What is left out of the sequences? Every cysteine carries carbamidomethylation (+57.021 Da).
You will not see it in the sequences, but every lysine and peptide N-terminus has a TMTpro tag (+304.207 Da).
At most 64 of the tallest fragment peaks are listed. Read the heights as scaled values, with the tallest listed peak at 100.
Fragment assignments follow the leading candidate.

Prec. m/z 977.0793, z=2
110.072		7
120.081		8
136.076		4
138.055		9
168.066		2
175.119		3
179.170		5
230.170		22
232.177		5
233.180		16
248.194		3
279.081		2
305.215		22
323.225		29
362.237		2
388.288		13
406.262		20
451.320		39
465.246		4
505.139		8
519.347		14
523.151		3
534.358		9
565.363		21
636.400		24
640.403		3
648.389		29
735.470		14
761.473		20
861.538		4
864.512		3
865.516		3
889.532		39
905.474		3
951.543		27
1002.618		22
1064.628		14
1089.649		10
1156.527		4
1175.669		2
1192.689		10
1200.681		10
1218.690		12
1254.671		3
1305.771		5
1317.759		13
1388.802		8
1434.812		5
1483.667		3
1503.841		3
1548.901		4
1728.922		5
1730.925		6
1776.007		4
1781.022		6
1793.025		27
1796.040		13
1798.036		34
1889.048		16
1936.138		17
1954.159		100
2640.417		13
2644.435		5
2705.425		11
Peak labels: 305.22: intact tag, 406.26: b(1), 451.32: y(1), 519.35: b(2), 565.36: y(2), 636.40: y(3), 648.39: b(3), 735.47: y(4), 761.47: b(4), 861.54: a(5), 864.51: y(5), 889.53: b(5), 951.54: y(6), 1002.62: b(6), 1064.63: y(7), 1089.65: b(7), 1175.67: y(8)-17, 1192.69: y(8), 1200.68: b(8)-18, 1218.69: b(8), 1305.77: y(9), 1317.76: b(9), 1388.80: b(10), 1434.81: y(10)
Proposed sequence: TIELQISEVANK, probability 99%
Modifications: only the fixed ones
Matched intensity: 47%
Bonds covered: 11 of 11
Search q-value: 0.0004
Protein: Alpha-2-macroglobulin (LOC103057914, A0A9F5J5F3)
Measured neutral mass: 1952.144 Da
Stretches of unproven order: none

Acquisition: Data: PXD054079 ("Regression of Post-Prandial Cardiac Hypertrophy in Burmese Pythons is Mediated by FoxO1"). The sample was obtained from Python bivittatus. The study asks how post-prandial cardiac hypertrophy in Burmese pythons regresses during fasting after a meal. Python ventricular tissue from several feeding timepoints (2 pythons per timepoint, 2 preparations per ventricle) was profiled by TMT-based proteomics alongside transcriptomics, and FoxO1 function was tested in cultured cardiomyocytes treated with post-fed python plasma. Conditions of this sample: material: heart ventricle tissue; mixed: pooled feeding timepoints (TMT multiplex). The proteins had been digested by trypsin. The instrument was Q Exactive HF-X. Where isotope peaks gave a fragment's charge, it was converted to its singly charged m/z.